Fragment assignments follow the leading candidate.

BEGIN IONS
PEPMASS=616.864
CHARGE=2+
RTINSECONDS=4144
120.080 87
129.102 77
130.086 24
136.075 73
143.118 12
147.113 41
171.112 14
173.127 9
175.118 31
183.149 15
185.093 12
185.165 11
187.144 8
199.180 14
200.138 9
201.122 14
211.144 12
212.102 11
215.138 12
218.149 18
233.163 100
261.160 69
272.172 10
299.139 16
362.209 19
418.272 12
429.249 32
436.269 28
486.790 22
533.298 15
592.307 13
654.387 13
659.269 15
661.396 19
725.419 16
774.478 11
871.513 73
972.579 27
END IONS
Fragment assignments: 147.113 [y1]; 218.149 [y2]; 418.272 [y4]; 533.298 [y5]; 661.396 [y6]; 774.478 [y7]; 871.513 [y8]; 436.269 [y8 2+]; 972.579 [y9]; 486.790 [y9 2+]; 261.160 [b2]; 362.209 [b3]; 129.102 [y1-H2O]; 130.086 [y1-NH3]; 201.122 [y2-NH3]; 233.163 [a2]; 183.149 [int. PL-CO]; 187.144 [int. LT-CO]; 211.144 [int. PL]; 215.138 [int. LT]; 654.387 [int. PLKDVT]; 120.080 [immonium F]
Call: FLTPLKDVTAK 0.99
Formula: C58H97N13O16; Backbone bonds with an ion: 8 of 10; Residues whose order the peaks leave open: F1-L2, V8-T9

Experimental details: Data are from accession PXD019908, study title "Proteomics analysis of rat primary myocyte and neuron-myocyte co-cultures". The sample was prepared from Rattus norvegicus. Proteins were digested with trypsin. The measurements were made on Q Exactive.